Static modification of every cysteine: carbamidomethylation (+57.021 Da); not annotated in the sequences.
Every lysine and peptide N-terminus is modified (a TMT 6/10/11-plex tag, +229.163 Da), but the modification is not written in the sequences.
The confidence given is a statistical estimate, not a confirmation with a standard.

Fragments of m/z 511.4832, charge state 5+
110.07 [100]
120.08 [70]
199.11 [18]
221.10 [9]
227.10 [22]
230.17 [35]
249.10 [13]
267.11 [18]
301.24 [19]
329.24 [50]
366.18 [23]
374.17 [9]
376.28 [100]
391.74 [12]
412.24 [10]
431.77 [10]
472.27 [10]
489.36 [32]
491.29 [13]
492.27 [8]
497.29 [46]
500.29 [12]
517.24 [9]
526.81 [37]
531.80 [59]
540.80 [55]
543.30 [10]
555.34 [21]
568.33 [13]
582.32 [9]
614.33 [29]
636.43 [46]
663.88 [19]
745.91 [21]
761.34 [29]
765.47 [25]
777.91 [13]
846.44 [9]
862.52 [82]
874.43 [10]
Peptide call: VPEARPNSM(+15.99)VVEHPEFLK
Estimated probability: 0.99
Monoisotopic mass: 2552.3827 Da
Bond coverage: 12 of 17
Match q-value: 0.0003
Source protein: Gelsolin (GSN, P06396)
Position in protein: 44-61
Protein's organism: Homo sapiens
Residues the ladder does not order: P2-E3, A4-R5, P6-N7, V10-E12
Peak annotations:
376.28,y1
489.36,y2
636.43,y3
765.47,y4
862.52,y5
431.77,y5 2+
500.29,y6 2+
663.88,y9 2+
329.24,b1
555.34,b3
391.74,b5 2+
497.29,b7 2+
540.80,b8 2+
777.91,b12 2+
846.44,b13 2+
491.29,y6-H2O 2+
531.80,b8-H2O 2+
301.24,a1
199.11,internal-PE-CO
227.10,internal-PE
249.10,internal-EH-H2O
267.11,internal-EH
366.18,internal-VEH
374.17,internal-PEF
110.07,imm. H
120.08,imm. F
230.17,tag ion

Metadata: Sample organism: Homo sapiens. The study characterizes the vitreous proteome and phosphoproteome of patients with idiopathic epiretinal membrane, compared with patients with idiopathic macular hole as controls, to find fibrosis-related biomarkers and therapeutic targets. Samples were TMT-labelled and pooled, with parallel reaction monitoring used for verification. The sample: material: vitreous humor. Proteins were digested with trypsin. The mass spectrometer used was Orbitrap Exploris 480, with HCD as the fragmentation method.